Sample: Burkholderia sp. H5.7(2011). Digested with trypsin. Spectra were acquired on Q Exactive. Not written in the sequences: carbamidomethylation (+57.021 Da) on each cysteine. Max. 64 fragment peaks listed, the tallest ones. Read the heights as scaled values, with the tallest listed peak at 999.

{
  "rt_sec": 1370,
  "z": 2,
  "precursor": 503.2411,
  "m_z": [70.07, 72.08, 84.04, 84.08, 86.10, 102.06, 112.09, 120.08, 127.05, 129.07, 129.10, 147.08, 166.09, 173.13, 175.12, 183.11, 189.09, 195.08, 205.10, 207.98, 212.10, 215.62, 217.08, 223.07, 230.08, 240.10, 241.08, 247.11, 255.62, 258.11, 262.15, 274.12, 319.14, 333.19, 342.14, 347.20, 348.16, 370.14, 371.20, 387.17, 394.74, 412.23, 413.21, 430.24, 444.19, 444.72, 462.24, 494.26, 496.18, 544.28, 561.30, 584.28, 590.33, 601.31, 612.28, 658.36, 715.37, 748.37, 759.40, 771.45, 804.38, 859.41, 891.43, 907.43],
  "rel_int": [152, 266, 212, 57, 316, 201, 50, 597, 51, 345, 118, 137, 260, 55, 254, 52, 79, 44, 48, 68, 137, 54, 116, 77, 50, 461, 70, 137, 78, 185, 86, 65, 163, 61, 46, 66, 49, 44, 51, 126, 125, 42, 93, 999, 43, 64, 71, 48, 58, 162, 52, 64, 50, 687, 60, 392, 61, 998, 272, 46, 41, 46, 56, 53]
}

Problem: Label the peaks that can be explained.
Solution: y_1+ 175.12, y_2+ 262.15, y_3+ 333.19, y_4+ 430.24, y_4++ 215.62, y_5+ 544.28, y_6+ 601.31, y_7+ 748.37, b_2+ 258.11, y_4-H2O+ 412.23, y_4-NH3+ 413.21, y_6-NH3+ 584.28, y_8-NH3+ 859.41, b_2-H2O+ 240.10, b_2-NH3+ 241.08, b_3-H2O+ 387.17, b_4-H2O+ 444.19, a_1+ 102.06, internal FG 205.10, internal NP 212.10, internal FGN 319.14, imm P 70.07, imm E-H2O 84.04, imm R-NH3 112.09, imm F 120.08

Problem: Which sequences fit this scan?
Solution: EQFGNPASR
Confidence: near certain